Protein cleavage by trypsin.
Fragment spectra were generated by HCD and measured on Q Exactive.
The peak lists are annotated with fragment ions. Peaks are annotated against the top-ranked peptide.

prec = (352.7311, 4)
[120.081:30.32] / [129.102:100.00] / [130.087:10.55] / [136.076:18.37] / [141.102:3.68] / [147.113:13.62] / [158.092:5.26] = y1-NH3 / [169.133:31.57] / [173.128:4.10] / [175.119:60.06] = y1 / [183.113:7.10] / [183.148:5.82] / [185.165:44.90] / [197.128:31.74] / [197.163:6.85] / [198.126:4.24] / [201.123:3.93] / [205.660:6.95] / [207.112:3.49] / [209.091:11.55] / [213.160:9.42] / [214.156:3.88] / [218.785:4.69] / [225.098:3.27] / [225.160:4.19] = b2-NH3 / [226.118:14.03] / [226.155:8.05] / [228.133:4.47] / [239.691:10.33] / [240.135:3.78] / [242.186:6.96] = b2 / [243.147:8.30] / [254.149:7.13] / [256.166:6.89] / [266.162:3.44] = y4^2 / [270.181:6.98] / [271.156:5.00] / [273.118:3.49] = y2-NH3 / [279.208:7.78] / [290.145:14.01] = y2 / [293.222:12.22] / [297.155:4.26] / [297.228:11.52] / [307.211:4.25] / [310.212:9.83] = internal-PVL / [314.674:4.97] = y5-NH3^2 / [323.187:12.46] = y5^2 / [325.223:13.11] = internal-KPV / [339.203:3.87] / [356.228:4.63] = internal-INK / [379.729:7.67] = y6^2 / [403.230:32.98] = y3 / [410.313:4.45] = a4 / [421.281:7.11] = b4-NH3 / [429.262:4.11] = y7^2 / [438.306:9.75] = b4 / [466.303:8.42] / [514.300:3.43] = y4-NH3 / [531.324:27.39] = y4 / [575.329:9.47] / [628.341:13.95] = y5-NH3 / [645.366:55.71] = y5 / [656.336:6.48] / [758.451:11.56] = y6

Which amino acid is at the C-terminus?
R (arginine).

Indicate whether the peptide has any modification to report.
The answer is no.

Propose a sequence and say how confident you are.
IKPVLVINKIDR [almost certain]